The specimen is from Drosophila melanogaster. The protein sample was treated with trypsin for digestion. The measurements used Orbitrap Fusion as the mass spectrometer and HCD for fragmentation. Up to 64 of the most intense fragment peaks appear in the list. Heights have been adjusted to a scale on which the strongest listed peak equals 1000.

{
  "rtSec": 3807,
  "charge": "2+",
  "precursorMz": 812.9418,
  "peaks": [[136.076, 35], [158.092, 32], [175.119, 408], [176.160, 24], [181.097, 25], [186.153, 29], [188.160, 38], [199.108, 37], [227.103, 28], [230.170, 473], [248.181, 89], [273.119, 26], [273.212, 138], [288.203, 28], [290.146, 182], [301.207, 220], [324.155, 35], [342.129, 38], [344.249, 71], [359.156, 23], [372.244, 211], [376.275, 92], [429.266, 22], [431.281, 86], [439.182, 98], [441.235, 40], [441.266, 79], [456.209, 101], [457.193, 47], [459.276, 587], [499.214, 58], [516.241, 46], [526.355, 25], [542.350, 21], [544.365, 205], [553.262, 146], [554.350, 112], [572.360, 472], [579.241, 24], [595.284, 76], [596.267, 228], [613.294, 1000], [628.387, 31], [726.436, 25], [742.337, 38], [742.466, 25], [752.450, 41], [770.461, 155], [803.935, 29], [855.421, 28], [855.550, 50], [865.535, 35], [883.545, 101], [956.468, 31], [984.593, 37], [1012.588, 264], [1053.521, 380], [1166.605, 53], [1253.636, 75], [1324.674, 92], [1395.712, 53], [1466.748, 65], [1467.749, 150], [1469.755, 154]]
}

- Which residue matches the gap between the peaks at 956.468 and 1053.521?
  A residue mass of 97.053, that of proline (P), matches the observed gap of 97.053.

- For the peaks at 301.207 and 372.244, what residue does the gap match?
  Here the gap is 71.037, a match for alanine (A) with its residue mass of 71.037.

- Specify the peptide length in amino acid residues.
  13 residues in total.

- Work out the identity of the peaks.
  y1-NH3	158.092
y1	175.119
int. PT-H2O	181.097
int. PT	199.108
int. EP	227.103
tag ion	230.170
y2-NH3	273.119
a1	273.212
y2	290.146
b1	301.207
int. EPP	324.155
int. PED	342.129
a2	344.249
b2	372.244
a3	431.281
int. PPED	439.182
int. PTLE	441.235
b3-H2O	441.266
b3	459.276
y4-NH3	499.214
y4	516.241
a4	544.365
b4-H2O	554.350
b4	572.360
y5-H2O	595.284
y5-NH3	596.267
y5	613.294
y6	742.337
a6	742.466
b6-H2O	752.450
b6	770.461
p-H2O^2	803.935
y7	855.421
a7	855.550
b7-H2O	865.535
b7	883.545
y8	956.468
a8	984.593
b8	1012.588
y9	1053.521
y10	1166.605
y11	1253.636
y12	1324.674

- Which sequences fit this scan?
  (+229.16)-AASLPTLEPPEDR
Certainty: 99%